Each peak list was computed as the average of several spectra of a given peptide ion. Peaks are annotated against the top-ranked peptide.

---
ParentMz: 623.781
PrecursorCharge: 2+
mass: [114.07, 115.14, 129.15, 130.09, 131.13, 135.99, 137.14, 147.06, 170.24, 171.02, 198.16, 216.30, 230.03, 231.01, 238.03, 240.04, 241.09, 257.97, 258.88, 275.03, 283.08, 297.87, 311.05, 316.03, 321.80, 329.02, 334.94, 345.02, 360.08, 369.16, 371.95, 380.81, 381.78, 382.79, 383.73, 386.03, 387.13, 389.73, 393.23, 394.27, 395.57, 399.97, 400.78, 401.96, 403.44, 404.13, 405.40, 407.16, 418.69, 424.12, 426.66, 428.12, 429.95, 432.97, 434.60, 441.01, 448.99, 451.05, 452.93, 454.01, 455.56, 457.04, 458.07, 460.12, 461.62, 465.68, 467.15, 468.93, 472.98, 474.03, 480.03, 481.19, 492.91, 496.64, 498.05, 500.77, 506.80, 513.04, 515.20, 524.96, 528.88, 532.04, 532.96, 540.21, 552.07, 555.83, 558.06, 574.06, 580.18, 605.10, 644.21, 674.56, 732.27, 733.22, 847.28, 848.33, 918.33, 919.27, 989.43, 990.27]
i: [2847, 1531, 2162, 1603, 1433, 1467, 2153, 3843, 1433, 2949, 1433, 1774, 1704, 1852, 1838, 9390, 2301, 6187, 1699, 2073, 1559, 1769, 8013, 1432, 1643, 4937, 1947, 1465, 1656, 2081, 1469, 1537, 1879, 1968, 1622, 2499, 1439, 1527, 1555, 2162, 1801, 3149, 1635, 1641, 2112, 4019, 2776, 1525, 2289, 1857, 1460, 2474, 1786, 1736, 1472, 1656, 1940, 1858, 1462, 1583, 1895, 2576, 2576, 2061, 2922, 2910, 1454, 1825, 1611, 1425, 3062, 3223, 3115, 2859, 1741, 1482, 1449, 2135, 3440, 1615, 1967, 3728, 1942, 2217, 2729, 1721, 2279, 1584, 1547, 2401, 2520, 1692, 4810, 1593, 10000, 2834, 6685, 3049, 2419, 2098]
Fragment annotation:
ion	m/z
y(1) +K	147.06
y(2) +Q	275.03
y(3) +E	404.13
y(4) +Q	532.04
y(6) +AE	732.27
y(7) +D	847.28
y(8) +A	918.33
y(9) +A	989.43
b(1) +(+42.01)-A	114.07
b(2) +G	171.02
b(3) +S	257.97
b(4) +A	329.02
b(5) +A	399.97
b(6) +D	515.20
y(5)-NH3	644.21
b(3)-H2O	240.04
b(4)-H2O	311.05
a(3)	230.03
y(6) iso1	733.22
y(7) iso1	848.33
y(8) iso1	919.27
Best hit: (+42.01)-AGSAADAEQEQK
ID confidence: 99%
Modifications: acetylation on the N-terminus
Share of listed intensity explained: 37%

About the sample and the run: Species sampled: Zea mays. Ion dissociation was performed by HCD. Fragment masses are of low resolution, good to about 0.5 m/z.